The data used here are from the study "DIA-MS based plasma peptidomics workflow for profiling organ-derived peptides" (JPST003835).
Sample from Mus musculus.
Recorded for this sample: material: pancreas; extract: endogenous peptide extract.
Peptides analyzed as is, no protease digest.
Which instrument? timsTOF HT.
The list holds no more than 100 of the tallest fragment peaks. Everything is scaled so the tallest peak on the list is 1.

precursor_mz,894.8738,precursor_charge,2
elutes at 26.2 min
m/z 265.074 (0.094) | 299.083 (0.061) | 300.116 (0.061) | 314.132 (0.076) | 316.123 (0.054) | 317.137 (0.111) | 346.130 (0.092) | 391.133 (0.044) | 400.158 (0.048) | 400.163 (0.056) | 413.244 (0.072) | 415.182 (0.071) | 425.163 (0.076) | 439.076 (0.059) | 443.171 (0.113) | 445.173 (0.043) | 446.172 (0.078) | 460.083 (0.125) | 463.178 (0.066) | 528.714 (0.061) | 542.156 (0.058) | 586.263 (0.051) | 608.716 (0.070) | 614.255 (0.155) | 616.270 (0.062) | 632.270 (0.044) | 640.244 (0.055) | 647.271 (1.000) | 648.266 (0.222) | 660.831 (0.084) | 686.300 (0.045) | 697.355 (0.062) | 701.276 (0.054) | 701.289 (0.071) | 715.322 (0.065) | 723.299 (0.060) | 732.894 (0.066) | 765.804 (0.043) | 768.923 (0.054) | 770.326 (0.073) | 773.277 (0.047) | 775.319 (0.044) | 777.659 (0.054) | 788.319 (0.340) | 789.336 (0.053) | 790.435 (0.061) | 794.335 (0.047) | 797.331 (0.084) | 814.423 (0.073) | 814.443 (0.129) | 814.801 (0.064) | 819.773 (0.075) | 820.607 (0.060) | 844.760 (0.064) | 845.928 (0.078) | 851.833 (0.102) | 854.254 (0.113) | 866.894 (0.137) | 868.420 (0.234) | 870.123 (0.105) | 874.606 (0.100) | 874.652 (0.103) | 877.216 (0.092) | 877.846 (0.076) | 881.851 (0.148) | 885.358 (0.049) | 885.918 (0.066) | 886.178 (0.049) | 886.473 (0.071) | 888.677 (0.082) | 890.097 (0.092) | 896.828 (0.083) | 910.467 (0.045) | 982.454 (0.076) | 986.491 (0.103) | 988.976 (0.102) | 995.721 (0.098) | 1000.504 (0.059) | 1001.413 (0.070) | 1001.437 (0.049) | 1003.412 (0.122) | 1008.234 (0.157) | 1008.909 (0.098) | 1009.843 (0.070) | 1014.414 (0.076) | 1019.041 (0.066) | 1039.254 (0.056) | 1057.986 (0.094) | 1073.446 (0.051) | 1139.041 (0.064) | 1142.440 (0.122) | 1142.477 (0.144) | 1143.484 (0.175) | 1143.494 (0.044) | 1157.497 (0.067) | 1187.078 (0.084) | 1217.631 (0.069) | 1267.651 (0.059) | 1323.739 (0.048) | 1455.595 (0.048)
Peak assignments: 314.132 -> int(SPE) | 316.123 -> y2-18 | 400.163 -> b3 | 445.173 -> y3-18 | 463.178 -> y3 | 586.263 -> a5 | 614.255 -> b5 | 647.271 -> y5 | 701.289 -> b6 | 770.326 -> b7-18 | 775.319 -> y6 | 788.319 -> b7 | 885.358 -> b8 | 1001.413 -> y8 | 1014.414 -> b9 | 1142.477 -> b10 | 1143.484 -> b10 isotope | 1157.497 -> y10-18 | 1455.595 -> b13
Leading candidate: HDFDVSSPEQPSEEW
Probability correct: 0.99
Molecular formula: C78H105N19O30
Source protein: Protein Niban 1 (Niban1, Q3UW53)
Protein positions: 912-926
Measured neutral mass: 1787.733 Da